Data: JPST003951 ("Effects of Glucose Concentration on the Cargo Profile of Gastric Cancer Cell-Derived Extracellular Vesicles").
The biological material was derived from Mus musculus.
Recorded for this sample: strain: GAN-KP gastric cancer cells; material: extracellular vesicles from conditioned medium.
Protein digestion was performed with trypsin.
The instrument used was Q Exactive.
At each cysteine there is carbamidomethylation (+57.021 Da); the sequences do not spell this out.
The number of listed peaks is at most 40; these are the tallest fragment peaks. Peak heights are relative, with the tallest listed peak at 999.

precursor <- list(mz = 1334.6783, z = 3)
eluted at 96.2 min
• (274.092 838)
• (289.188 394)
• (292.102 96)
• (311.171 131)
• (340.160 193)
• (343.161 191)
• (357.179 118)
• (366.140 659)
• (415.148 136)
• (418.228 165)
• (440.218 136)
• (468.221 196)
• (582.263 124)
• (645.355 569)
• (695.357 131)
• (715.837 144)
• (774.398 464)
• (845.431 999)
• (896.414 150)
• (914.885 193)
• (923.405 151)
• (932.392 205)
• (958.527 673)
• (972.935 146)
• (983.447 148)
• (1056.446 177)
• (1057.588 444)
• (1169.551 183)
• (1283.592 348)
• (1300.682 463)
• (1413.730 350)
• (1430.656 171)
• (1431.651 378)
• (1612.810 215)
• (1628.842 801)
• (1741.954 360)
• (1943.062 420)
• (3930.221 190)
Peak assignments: 289.188 -> y3 +AAK, 418.228 -> y4 +E, 645.355 -> y6 +NL, 774.398 -> y7 +E, 845.431 -> y8 +A, 958.527 -> y9 +I, 1057.588 -> y10 +V, 1300.682 -> y12 +NE, 1413.730 -> y13 +I, 1628.842 -> y15 +NT, 1741.954 -> y16 +L, 695.357 -> b7, 896.414 -> b9 +NS, 983.447 -> b10 +S, 1169.551 -> b11 +W, 1283.592 -> b12 +N, 1430.656 -> b13 +F, 340.160 -> int(PGGQ), 343.161 -> int(NEV), 357.179 -> int(INE), 468.221 -> int(PGGQQ), 582.263 -> int(PGGQQN)
Interpretation: NLPGGQQNSSWNFSEDTVVSILNTINEVIAENLEAAK, probability 90%
Mods: none | Calculated mass: 4000.9654 Da | Precursor mass error: +11.9 ppm | Share of listed intensity explained: 64% | Bonds covered: 17 of 36 | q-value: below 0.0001 | Residues whose order the peaks leave open: N1-Q7, N8-S9, S14-I21, N23-T24, N26-E27, N32-L33, A35-K37